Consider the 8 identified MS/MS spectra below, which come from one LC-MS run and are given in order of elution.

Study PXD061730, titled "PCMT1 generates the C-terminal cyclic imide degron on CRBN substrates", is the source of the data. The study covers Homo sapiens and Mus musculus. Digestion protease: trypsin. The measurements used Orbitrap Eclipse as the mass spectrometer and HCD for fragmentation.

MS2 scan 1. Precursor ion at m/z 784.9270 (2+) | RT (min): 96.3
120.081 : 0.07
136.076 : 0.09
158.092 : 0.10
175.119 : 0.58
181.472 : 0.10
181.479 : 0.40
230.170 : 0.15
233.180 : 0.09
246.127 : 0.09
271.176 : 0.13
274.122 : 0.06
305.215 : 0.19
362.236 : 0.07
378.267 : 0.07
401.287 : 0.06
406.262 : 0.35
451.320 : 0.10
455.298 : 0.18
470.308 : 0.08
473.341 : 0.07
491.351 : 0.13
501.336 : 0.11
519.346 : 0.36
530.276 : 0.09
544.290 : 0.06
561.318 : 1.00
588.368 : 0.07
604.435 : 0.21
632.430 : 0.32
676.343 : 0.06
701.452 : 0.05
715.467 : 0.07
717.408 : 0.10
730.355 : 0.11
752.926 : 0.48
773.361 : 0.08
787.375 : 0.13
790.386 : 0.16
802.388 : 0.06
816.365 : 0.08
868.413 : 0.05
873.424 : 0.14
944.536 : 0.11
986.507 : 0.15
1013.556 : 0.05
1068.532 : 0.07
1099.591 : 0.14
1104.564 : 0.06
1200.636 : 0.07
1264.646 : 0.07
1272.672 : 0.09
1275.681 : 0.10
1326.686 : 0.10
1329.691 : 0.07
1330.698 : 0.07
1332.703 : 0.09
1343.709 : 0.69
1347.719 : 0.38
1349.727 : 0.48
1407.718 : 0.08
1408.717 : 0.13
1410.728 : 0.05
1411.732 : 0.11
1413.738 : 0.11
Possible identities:
1. (+304.21)-TIIM(+15.99)NDC(+57.02)IIR [0.99]
Monoisotopic mass: 1567.8387 Da; Backbone bonds with an ion: 8 of 9
Fragment assignments: 175.12: y1 | 401.29: y3 | 561.32: y4 | 676.34: y5 | 790.39: y6 | 406.26: b1 | 519.35: b2 | 632.43: b3 | 158.09: y1-NH3 | 271.18: y2-NH3 | 544.29: y4-NH3 | 773.36: y6-NH3 | 873.42: y7-CH4SO | 986.51: y8-CH4SO | 1099.59: y9-CH4SO | 501.34: b2-H2O | 715.47: b4-CH4SO | 944.54: b6-CH4SO | 1104.56: b7-CH4SO | 378.27: a1 | 491.35: a2 | 604.44: a3 | 752.93: precursor-CH4SO++ | 305.22: whole tag

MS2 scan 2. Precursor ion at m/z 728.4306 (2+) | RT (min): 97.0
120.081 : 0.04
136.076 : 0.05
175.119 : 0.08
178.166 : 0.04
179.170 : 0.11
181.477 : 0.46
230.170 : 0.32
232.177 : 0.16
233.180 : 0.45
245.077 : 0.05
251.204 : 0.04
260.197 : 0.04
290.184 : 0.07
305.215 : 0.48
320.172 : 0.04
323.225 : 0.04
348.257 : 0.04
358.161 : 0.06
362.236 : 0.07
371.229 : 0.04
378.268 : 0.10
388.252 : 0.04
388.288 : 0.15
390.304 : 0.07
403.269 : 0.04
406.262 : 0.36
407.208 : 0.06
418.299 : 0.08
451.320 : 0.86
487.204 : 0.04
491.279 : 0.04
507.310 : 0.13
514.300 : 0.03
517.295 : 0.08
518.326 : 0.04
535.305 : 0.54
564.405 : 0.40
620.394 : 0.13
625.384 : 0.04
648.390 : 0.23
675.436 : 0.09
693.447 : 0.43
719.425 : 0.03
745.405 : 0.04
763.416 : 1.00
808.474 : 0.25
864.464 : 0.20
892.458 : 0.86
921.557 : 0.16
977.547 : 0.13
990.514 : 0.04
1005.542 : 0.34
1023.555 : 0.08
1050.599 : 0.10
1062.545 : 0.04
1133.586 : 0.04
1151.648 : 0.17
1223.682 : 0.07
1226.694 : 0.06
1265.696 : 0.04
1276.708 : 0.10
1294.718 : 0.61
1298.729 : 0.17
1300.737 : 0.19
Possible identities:
1. (+304.21)-TELDELK(+304.21) [0.99]
Monoisotopic mass: 1454.8478 Da; Backbone bonds with an ion: 6 of 6
Fragment assignments: 451.32: y1 | 564.41: y2 | 693.45: y3 | 808.47: y4 | 921.56: y5 | 1050.60: y6 | 406.26: b1 | 535.31: b2 | 648.39: b3 | 763.42: b4 | 892.46: b5 | 1005.54: b6 | 675.44: y3-H2O | 517.30: b2-H2O | 745.41: b4-H2O | 378.27: a1 | 507.31: a2 | 620.39: a3 | 864.46: a5 | 977.55: a6 | 719.43: precursor-H2O++ | 245.08: int. DE | 358.16: int. ELD | 487.20: int. ELDE | 305.22: whole tag

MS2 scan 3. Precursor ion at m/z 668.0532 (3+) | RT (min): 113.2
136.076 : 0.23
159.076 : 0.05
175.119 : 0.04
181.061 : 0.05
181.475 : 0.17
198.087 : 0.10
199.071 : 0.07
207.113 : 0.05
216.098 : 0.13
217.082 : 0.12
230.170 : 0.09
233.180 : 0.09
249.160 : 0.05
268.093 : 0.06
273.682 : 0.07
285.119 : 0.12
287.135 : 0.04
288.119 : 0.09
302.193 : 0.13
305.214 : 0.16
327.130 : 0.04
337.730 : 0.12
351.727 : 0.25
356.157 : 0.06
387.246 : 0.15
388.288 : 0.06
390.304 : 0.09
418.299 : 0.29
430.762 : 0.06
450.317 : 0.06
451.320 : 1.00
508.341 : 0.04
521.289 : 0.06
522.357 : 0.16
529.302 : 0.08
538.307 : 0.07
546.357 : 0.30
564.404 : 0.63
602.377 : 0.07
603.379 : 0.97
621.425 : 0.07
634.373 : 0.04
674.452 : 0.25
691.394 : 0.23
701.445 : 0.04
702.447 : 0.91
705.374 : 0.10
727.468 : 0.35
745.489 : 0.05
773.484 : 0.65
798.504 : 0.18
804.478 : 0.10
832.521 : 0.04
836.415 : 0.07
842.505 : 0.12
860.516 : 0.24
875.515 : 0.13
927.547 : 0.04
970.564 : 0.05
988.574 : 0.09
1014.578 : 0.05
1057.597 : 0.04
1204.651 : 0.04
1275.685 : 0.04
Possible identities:
1. (+304.21)-LQGVASQSEAYLK(+304.21) [0.99]
Monoisotopic mass: 2001.1392 Da; Backbone bonds with an ion: 12 of 12
Fragment assignments: 451.32: y1 | 564.40: y2 | 727.47: y3 | 798.50: y4 | 927.55: y5 | 1014.58: y6 | 418.30: b1 | 546.36: b2 | 603.38: b3 | 702.45: b4 | 773.48: b5 | 860.52: b6 | 988.57: b7 | 1204.65: b9 | 1275.69: b10 | 842.51: b6-H2O | 970.56: b7-H2O | 1057.60: b8-H2O | 390.30: a1 | 674.45: a4 | 745.49: a5 | 832.52: a6 | 159.08: int. AS | 198.09: int. SQ-H2O | 199.07: int. SE-H2O | 216.10: int. SQ | 217.08: int. SE | 287.14: int. ASQ | 288.12: int. SEA | 136.08: Y immonium | 305.21: whole tag

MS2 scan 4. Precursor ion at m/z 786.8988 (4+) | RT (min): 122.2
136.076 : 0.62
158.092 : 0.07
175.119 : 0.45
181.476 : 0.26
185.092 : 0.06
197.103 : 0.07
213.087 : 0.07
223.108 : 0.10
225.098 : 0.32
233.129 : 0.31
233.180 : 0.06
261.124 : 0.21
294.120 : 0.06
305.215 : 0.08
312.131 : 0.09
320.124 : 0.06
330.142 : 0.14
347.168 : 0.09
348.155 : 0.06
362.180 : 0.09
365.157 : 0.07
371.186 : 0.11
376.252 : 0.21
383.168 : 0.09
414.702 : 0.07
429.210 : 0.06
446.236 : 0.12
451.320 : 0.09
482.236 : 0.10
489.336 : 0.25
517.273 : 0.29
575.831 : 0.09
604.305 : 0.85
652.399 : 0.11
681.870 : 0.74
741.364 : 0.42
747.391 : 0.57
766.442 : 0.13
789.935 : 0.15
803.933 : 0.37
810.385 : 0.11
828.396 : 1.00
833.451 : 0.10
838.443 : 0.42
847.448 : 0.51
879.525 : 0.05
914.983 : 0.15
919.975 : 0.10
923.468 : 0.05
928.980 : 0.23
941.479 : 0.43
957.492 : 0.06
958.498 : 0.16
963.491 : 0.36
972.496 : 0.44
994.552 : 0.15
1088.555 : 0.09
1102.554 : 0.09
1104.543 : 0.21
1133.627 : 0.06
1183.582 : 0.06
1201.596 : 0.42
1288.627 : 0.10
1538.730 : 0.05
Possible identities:
1. (+304.21)-AIYNIDRPDMISYSPYISHSAVGDR [0.99]
Monoisotopic mass: 3143.5671 Da; Backbone bonds with an ion: 22 of 24
Fragment assignments: 175.12: y1 | 347.17: y3 | 446.24: y4 | 517.27: y5 | 604.31: y6 | 741.36: y7 | 371.19: y7++ | 828.40: y8 | 414.70: y8++ | 941.48: y9 | 1104.54: y10 | 1201.60: y11 | 1288.63: y12 | 1538.73: y14 | 376.25: b1 | 489.34: b2 | 652.40: b3 | 766.44: b4 | 879.53: b5 | 994.55: b6 | 575.83: b7++ | 681.87: b9++ | 747.39: b10++ | 803.93: b11++ | 847.45: b12++ | 928.98: b13++ | 972.50: b14++ | 1102.55: b16++ | 158.09: y1-NH3 | 330.14: y3-NH3 | 429.21: y4-NH3 | 362.18: y7-H2O++ | 810.39: y8-H2O | 923.47: y9-H2O | 1183.58: y11-H2O | 1133.63: b7-NH3 | 838.44: b12-H2O++ | 919.98: b13-H2O++ | 963.49: b14-H2O++ | 185.09: int. SP | 197.10: int. SH-CO | 213.09: int. PD | 225.10: int. SH | 233.13: int. PY-CO | 261.12: int. PY | 294.12: int. SHS-H2O | 312.13: int. SHS | 348.16: int. YSP | 383.17: int. SHSA | 136.08: Y immonium | 305.22: whole tag

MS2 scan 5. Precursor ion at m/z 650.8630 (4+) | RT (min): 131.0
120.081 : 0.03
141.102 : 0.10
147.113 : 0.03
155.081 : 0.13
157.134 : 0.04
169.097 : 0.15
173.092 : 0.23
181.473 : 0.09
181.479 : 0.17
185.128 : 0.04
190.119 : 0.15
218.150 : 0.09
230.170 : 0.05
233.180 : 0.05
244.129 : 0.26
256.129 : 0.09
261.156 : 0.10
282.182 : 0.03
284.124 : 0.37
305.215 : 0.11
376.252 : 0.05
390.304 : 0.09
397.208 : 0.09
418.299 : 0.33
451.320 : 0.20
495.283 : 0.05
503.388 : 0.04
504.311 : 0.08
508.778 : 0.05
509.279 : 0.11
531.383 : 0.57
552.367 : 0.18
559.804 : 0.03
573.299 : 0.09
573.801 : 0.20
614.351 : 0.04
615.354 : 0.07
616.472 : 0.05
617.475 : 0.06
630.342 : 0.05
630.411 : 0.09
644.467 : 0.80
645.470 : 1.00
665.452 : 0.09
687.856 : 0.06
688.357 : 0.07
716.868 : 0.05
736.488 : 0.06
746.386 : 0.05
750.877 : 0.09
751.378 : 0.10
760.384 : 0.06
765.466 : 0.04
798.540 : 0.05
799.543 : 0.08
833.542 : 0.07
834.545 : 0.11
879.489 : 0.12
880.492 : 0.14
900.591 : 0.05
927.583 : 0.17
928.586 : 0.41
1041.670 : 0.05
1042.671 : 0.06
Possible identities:
1. (+304.21)-AQFLDHEIDGSHLPALTK(+304.21) [0.90]
Monoisotopic mass: 2599.4255 Da; Backbone bonds with an ion: 10 of 17
Fragment assignments: 451.32: y1 | 552.37: y2 | 665.45: y3 | 736.49: y4 | 833.54: y5 | 376.25: b1 | 504.31: b2 | 879.49: b5 | 508.78: b6++ | 573.30: b7++ | 120.08: F immonium | 305.22: whole tag

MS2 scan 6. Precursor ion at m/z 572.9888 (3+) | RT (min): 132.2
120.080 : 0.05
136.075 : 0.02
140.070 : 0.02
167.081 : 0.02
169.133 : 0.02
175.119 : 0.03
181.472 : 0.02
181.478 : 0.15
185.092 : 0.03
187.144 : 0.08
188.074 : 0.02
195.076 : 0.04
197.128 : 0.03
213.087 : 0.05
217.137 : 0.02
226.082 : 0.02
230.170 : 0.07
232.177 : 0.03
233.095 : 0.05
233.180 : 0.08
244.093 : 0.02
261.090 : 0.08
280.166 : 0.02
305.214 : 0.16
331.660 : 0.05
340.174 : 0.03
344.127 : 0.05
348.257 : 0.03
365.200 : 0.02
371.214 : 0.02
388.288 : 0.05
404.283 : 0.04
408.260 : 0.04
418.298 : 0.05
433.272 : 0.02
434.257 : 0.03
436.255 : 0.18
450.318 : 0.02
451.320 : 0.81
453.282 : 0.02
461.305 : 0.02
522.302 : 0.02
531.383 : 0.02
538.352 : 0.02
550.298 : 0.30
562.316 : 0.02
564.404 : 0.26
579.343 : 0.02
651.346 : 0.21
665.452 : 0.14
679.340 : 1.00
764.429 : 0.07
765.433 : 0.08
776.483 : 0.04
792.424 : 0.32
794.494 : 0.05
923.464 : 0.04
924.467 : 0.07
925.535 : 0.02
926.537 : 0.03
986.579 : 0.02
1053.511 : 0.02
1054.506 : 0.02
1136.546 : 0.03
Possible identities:
1. (+304.21)-MNEIMETLK(+304.21) [0.99]
Monoisotopic mass: 1715.9447 Da; Backbone bonds with an ion: 8 of 8
Fragment assignments: 451.32: y1 | 564.40: y2 | 665.45: y3 | 794.49: y4 | 925.54: y5 | 436.26: b1 | 550.30: b2 | 679.34: b3 | 792.42: b4 | 923.46: b5 | 776.48: y4-H2O | 408.26: a1 | 522.30: a2 | 651.35: a3 | 764.43: a4 | 226.08: int. NE-H2O | 233.10: int. ME-CO | 244.09: int. NE | 261.09: int. ME | 305.21: whole tag

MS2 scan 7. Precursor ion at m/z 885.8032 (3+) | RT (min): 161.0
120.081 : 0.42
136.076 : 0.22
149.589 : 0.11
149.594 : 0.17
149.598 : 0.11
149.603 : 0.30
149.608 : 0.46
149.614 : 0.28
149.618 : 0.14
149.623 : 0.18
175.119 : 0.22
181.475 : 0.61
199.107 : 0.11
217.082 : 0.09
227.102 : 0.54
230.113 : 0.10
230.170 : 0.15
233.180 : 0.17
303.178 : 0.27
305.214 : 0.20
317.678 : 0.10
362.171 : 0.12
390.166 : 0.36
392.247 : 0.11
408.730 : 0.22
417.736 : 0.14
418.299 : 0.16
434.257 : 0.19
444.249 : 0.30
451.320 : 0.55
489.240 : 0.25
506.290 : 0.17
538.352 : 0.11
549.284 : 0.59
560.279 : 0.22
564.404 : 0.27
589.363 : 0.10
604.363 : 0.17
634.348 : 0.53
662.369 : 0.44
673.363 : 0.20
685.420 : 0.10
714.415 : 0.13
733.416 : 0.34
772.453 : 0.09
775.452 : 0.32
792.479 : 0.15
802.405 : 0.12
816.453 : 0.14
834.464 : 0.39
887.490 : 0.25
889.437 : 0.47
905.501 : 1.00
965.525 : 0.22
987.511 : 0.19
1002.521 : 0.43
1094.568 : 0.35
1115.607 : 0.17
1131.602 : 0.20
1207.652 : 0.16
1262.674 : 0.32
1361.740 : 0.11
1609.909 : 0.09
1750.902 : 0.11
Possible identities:
1. (+304.21)-SNQVTAPEYVFLISELAGEQR [0.99]
Monoisotopic mass: 2654.3876 Da; Backbone bonds with an ion: 18 of 20
Fragment assignments: 175.12: y1 | 303.18: y2 | 489.24: y4 | 560.28: y5 | 673.36: y6 | 802.41: y7 | 889.44: y8 | 1002.52: y9 | 1115.61: y10 | 1262.67: y11 | 1361.74: y12 | 1750.90: y15 | 392.25: b1 | 506.29: b2 | 634.35: b3 | 733.42: b4 | 834.46: b5 | 905.50: b6 | 1131.60: b8 | 816.45: b5-H2O | 887.49: b6-H2O | 199.11: int. PE-CO | 217.08: int. SE | 227.10: int. PE | 390.17: int. PEY | 120.08: F immonium | 136.08: Y immonium | 305.21: whole tag

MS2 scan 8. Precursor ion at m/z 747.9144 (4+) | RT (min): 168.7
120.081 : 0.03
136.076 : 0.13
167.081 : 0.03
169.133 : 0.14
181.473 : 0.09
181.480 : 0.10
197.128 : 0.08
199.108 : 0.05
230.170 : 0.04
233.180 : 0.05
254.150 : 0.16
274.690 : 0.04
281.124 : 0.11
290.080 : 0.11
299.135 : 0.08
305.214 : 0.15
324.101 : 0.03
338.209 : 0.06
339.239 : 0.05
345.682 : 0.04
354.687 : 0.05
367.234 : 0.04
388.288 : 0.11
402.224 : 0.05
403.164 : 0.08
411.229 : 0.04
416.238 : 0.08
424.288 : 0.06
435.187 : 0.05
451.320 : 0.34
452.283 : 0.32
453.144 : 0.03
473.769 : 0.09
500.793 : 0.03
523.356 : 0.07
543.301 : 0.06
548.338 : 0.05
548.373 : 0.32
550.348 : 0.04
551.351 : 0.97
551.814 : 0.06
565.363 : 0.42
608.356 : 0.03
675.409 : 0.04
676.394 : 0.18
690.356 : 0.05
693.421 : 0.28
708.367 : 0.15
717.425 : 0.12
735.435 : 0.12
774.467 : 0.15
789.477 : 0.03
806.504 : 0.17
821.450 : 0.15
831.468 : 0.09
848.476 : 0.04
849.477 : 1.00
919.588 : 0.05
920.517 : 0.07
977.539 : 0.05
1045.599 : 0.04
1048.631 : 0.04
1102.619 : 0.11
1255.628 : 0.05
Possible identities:
1. (+304.21)-FVPSNPVGILTTSYC(+57.02)ELLQNK(+304.21) [0.99]
Monoisotopic mass: 2987.6287 Da; Backbone bonds with an ion: 12 of 20
Fragment assignments: 451.32: y1 | 565.36: y2 | 693.42: y3 | 806.50: y4 | 919.59: y5 | 1048.63: y6 | 452.28: b1 | 551.35: b2 | 735.44: b4 | 849.48: b5 | 1045.60: b7 | 1102.62: b8 | 548.34: y2-NH3 | 675.41: y3-H2O | 676.39: y3-NH3 | 789.48: y4-NH3 | 717.43: b4-H2O | 831.47: b5-H2O | 424.29: a1 | 523.36: a2 | 169.13: int. VP-CO | 197.13: int. VP | 254.15: int. PVG | 281.12: int. PSN-H2O | 290.08: int. C(+57.02)E | 299.14: int. PSN | 324.10: int. YC(+57.02) | 367.23: int. PVGI | 403.16: int. C(+57.02)EL | 453.14: int. YC(+57.02)E | 120.08: F immonium | 136.08: Y immonium | 305.21: whole tag